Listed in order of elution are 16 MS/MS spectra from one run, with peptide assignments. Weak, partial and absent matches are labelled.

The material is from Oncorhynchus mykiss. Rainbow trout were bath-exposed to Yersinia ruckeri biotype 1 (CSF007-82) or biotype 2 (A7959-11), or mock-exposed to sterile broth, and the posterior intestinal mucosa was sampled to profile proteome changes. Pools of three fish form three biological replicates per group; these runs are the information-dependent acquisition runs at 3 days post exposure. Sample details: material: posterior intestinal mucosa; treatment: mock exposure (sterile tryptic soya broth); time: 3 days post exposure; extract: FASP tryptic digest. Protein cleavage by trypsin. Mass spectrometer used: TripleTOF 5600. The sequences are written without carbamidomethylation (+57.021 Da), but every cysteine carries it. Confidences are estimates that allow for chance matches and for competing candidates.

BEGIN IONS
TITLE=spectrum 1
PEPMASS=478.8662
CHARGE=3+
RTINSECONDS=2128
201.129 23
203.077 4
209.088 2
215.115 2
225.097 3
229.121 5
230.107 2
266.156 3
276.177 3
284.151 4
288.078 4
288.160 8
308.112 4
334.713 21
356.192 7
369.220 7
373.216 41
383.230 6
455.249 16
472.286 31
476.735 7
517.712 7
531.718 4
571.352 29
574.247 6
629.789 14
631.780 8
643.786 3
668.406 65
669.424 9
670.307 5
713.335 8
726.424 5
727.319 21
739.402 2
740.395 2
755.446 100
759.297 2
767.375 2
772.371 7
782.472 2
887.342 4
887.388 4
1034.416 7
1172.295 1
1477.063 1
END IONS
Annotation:
y5	670.307
y6	727.319
y7	887.342
y8	1034.416
y8^2+	517.712
y9^2+	574.247
y10^2+	631.780
b3	288.078
Candidate: GDDIFCGPCHEK
Estimated confidence: high
Theoretical neutral mass: 1433.5704 Da
Matched intensity: 12%
Precursor neutral mass: 1433.577 Da

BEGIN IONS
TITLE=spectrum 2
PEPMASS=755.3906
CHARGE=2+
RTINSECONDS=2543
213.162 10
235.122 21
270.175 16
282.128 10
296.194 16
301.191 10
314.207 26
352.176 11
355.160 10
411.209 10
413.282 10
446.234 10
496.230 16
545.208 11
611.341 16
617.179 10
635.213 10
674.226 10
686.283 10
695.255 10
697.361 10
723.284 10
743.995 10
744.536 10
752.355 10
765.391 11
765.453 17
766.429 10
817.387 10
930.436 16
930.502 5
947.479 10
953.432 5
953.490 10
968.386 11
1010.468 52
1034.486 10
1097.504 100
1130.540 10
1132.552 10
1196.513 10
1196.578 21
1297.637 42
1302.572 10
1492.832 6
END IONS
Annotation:
y9	1010.468
y10	1097.504
y11	1196.578
y12	1297.637
b2	213.162
b3	314.207
b4	413.282
b3-18	296.194
Candidate: IVTVSGTDYQAEVK
Estimated confidence: high
Theoretical neutral mass: 1508.7722 Da
Matched intensity: 40%
Precursor neutral mass: 1508.767 Da

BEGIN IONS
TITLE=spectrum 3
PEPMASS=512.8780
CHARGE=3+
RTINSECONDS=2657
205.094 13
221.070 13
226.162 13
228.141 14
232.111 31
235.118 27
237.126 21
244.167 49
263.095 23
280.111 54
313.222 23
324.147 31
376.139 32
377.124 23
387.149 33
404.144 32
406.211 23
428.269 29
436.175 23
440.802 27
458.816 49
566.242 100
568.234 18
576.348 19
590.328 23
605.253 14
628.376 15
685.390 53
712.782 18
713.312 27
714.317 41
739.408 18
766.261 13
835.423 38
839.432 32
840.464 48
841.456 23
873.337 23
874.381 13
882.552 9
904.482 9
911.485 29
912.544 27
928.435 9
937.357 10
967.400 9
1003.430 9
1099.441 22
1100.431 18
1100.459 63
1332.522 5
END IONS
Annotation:
y3	406.211
y4	566.242
y5	713.312
y6	873.337
y8	1099.441
b6-17^2+	404.144
Candidate: NWHPECFCCVK
Estimated confidence: very high
Theoretical neutral mass: 1535.6108 Da
Matched intensity: 17%
Precursor neutral mass: 1535.612 Da

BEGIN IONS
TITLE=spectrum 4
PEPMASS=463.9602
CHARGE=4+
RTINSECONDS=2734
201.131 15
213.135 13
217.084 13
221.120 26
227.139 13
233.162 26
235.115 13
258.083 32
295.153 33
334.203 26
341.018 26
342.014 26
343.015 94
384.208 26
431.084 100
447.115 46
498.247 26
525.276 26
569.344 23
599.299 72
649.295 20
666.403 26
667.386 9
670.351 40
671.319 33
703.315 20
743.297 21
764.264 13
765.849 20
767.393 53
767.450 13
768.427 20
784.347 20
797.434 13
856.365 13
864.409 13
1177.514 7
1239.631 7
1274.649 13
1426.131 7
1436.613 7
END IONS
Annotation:
y4	599.299
y5	670.351
y6	767.393
y6^2+	384.208
y12^2+	765.849
b7	743.297
b8	856.365
y2-17	295.153
y7-18	864.409
Candidate: GAGHPCYLDDPATWHR
Estimated confidence: high
Theoretical neutral mass: 1851.8111 Da
Matched intensity: 27%
Precursor neutral mass: 1851.812 Da

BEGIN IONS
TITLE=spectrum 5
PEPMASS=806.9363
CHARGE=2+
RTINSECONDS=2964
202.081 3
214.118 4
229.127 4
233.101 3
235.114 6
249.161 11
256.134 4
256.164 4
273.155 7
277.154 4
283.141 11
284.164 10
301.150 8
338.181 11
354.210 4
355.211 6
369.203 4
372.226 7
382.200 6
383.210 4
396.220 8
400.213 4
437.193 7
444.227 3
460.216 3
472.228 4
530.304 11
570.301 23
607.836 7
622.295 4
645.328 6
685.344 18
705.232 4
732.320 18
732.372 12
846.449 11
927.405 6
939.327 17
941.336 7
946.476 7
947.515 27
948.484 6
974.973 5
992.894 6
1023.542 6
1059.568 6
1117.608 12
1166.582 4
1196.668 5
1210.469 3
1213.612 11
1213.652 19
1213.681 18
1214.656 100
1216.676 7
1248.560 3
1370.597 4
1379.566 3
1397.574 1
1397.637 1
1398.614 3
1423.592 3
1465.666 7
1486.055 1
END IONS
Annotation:
y4	530.304
y5	645.328
y6	732.372
y8	946.476
y9	1059.568
y11	1213.652
b3	214.118
b4	301.150
b5	400.213
b4-18	283.141
a4	273.155
a5	372.226
Candidate: VGGSVPGITISDQQVR
Estimated confidence: very high
Theoretical neutral mass: 1611.8580 Da
Matched intensity: 18%
Precursor neutral mass: 1611.858 Da

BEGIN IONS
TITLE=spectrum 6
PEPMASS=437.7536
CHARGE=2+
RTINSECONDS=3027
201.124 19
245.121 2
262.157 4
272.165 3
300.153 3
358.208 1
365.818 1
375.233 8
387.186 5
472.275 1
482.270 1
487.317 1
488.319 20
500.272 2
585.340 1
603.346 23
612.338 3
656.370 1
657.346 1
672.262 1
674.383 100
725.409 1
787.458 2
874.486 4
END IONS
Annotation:
y3	375.233
y4	488.319
y5	603.346
y6	674.383
b2	201.124
b4	387.186
b5	500.272
y2-17	245.121
y3-17	358.208
y5-18	585.340
y6-18	656.370
a5	472.275
internal LAD	300.153
Candidate: SLADIISR
Estimated confidence: very high
Theoretical neutral mass: 873.4920 Da
Matched intensity: 89%
Precursor neutral mass: 873.493 Da

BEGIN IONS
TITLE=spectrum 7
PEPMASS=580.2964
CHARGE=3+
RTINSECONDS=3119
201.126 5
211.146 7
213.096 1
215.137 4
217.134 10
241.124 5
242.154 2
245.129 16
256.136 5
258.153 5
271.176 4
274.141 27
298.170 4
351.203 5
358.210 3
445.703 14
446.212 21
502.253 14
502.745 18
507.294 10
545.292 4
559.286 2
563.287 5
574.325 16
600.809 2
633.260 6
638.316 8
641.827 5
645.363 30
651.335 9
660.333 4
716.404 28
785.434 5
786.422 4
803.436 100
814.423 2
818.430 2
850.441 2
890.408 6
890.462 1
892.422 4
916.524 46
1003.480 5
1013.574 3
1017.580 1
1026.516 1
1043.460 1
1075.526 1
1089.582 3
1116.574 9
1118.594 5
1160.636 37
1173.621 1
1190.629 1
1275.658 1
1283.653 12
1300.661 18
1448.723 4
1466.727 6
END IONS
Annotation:
y3	274.141
b2	258.153
b6	638.316
b8	890.408
b8^2+	445.703
b9	1003.480
b9^2+	502.253
b10	1116.574
b2-17	241.124
b5-18	563.287
b11-17^2+	600.809
b12-18	1300.661
b12-17^2+	651.335
b13-17	1448.723
internal PPEGHD	633.260
Candidate: TRPPEGHDLITTFPSA
Estimated confidence: high
Theoretical neutral mass: 1737.8686 Da
Matched intensity: 24%
Taxon: Oncorhynchus mykiss
Precursor neutral mass: 1737.867 Da

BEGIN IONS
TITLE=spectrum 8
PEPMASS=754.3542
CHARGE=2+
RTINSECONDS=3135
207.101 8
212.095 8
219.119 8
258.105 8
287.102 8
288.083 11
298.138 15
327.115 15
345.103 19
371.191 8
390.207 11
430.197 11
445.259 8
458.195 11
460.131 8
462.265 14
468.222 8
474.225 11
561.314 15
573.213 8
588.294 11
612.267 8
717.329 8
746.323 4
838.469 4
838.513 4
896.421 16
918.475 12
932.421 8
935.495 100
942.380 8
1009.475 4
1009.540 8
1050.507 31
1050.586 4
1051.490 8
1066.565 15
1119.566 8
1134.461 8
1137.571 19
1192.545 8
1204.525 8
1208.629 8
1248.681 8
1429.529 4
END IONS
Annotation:
y4	462.265
y8	935.495
y9	1050.507
b4	345.103
b5	458.195
b6	573.213
y8-17	918.475
y13-17^2+	717.329
internal GDD	288.083
Candidate: GGDDLDPNYVISSR
Estimated confidence: low
Other possibilities: GGDDLDPNYVLSSR [low]
I/L variants: identical fragment masses.
Precursor neutral mass: 1506.694 Da

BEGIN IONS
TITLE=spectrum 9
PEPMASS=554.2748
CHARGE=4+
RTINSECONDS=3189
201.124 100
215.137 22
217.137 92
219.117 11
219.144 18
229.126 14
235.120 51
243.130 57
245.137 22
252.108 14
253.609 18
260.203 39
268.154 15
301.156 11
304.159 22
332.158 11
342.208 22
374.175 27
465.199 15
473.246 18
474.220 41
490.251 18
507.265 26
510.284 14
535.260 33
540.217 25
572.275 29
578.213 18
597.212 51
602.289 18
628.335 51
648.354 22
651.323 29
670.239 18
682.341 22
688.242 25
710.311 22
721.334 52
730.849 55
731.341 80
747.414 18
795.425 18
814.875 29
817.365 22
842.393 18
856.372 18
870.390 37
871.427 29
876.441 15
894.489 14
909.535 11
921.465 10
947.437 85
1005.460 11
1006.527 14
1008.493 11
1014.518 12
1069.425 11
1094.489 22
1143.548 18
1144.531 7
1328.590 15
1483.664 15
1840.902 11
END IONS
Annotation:
y4	490.251
y7	721.334
y9	947.437
y9^2+	474.220
y10	1094.489
y12	1328.590
y15^2+	814.875
y16^2+	871.427
y17	1840.902
b3	374.175
b4	473.246
a2	217.137
internal KPHF	510.284
Candidate: MIEVLGDKPHFPEGSSDDIK
Estimated confidence: high
Theoretical neutral mass: 2213.0674 Da
Matched intensity: 26%
Precursor neutral mass: 2213.070 Da

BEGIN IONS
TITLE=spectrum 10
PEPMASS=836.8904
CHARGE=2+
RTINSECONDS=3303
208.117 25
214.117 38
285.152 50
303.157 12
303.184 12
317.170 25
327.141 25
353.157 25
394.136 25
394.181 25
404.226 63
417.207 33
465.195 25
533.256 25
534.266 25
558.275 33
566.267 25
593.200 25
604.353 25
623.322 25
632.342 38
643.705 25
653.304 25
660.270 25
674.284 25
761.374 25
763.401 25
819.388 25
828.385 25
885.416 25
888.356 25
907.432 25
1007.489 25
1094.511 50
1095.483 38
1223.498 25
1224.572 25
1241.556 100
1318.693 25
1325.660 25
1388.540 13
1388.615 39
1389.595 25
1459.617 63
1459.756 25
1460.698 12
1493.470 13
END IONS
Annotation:
y4	404.226
y6	632.342
y10	1094.511
y11	1241.556
y12	1388.615
b2	214.117
b3	285.152
p-17^2+	828.385
Candidate: NVAFFSTNCVEGTAR
Estimated confidence: high
Theoretical neutral mass: 1671.7675 Da
Matched intensity: 29%
Precursor neutral mass: 1671.766 Da

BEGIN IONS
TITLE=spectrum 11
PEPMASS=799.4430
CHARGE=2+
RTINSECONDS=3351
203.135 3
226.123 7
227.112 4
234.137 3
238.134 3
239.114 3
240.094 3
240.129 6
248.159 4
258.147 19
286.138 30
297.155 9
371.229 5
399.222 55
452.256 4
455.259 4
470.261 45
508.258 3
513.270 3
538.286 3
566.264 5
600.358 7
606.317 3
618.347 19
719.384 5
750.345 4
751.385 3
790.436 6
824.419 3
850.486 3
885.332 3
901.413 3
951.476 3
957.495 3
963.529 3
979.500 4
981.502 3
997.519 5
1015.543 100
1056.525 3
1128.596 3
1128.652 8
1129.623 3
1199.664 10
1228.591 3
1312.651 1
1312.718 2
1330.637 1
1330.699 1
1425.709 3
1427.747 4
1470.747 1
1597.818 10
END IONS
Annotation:
y2	248.159
y6	618.347
y7	719.384
y8	790.436
y10	1015.543
y12	1199.664
b3	286.138
b4	399.222
b5	470.261
y10-18	997.519
b5-18	452.256
b10-17	963.529
a3	258.147
a4	371.229
internal PQA	297.155
Candidate: [Acetyl]-SGVIAIPQATPATTTK
Estimated confidence: very high
Theoretical neutral mass: 1596.8723 Da
Matched intensity: 72%
Precursor neutral mass: 1596.871 Da

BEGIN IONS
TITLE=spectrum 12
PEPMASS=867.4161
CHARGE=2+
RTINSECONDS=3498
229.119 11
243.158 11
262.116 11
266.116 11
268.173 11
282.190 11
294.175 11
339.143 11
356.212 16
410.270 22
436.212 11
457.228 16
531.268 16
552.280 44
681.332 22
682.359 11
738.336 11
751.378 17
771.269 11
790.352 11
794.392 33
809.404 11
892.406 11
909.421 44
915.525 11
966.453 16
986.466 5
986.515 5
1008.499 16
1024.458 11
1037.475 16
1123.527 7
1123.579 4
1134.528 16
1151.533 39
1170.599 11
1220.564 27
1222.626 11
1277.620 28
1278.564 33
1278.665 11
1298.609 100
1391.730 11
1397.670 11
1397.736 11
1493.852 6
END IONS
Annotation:
y6	552.280
y7	681.332
y8	794.392
y9	909.421
y10	1008.499
y11	1123.527
y12	1220.564
y13	1277.620
b4	457.228
y9-17	892.406
internal GGF	262.116
Candidate: VDIEGPDVDIEGSGGFK
Estimated confidence: very high
Theoretical neutral mass: 1732.8156 Da
Matched intensity: 32%
Precursor neutral mass: 1732.818 Da

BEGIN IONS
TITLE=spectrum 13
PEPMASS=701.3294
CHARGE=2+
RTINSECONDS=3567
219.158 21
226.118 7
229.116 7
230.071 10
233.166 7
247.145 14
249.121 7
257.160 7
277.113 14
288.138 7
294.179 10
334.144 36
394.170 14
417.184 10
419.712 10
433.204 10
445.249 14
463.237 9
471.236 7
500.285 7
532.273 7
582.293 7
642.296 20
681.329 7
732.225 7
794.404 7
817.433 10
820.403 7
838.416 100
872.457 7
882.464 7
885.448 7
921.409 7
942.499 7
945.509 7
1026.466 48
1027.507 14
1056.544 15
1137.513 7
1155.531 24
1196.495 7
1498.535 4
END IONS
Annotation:
y3	394.170
y5	642.296
y7	838.416
y7^2+	419.712
y9	1026.466
y10	1155.531
b2	247.145
b4	433.204
y7-18	820.403
y10-18	1137.513
internal FEG	334.144
internal PVTF	445.249
Candidate: VFEGMPVTFSCK
Estimated confidence: very high
Theoretical neutral mass: 1400.6468 Da
Matched intensity: 54%
Precursor neutral mass: 1400.644 Da

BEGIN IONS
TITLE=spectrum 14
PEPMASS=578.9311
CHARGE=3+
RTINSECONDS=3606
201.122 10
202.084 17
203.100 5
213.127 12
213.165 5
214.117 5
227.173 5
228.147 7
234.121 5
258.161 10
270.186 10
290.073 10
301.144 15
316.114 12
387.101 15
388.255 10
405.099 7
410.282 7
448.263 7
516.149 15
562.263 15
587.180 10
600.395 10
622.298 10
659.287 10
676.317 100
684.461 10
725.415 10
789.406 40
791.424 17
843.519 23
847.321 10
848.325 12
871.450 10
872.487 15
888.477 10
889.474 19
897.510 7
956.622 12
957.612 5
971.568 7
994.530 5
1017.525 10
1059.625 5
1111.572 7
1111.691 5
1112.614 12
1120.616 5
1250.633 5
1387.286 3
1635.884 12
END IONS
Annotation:
y5	676.317
y6	789.406
y7	888.477
y8	1017.525
b7	847.321
y5-17	659.287
y7-17	871.450
y9-18	1112.614
b3-18	387.101
b4-18	516.149
b5-18	587.180
internal DEA	316.114
Candidate: ECDEAIEVLNNCIR
Estimated confidence: high
Theoretical neutral mass: 1733.7713 Da
Matched intensity: 41%
Taxon: Oncorhynchus mykiss
Precursor neutral mass: 1733.771 Da

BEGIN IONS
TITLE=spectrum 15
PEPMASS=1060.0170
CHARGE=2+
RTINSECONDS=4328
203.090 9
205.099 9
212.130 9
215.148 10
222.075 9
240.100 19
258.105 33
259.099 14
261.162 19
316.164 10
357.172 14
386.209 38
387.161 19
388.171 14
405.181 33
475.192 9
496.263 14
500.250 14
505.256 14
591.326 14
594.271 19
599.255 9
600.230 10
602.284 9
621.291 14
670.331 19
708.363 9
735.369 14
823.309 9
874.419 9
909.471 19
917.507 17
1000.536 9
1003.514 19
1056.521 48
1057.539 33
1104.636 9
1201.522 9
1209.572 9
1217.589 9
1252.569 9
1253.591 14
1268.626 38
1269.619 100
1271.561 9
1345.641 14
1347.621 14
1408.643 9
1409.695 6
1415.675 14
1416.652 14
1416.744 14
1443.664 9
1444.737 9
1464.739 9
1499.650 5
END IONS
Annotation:
y3	386.209
y5	670.331
y9	1056.521
y11	1268.626
y12	1415.675
b2	258.105
b3	405.181
b2-18	240.100
b3-18	387.161
b4-18	500.250
Candidate: EQFLVSFPDGSEIHFPNR
Estimated confidence: high
Theoretical neutral mass: 2118.0171 Da
Matched intensity: 30%
Precursor neutral mass: 2118.019 Da

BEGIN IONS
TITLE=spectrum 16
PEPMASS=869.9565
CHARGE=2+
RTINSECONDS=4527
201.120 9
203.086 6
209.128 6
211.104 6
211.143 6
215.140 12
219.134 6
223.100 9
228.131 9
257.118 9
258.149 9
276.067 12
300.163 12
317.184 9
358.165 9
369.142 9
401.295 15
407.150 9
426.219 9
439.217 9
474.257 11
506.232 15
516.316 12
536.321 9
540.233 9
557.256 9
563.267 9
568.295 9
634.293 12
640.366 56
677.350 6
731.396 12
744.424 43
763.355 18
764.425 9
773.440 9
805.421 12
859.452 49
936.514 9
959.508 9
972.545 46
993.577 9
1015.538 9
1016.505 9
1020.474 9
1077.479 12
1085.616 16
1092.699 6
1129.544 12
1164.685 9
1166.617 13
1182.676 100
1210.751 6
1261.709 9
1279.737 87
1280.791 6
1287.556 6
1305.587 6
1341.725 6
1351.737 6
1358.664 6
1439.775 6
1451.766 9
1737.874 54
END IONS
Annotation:
y3	401.295
y4	516.316
y6	744.424
y7	859.452
y8	972.545
y9	1085.616
y10	1182.676
y11	1279.737
y11^2+	640.366
y12	1439.775
y10-18	1164.685
y11-18	1261.709
internal PL	211.143
internal DC	276.067
internal EDL	358.165
Candidate: LADCPPLLDVEDLLR
Estimated confidence: very high
Theoretical neutral mass: 1737.8971 Da
Matched intensity: 49%
Precursor neutral mass: 1737.898 Da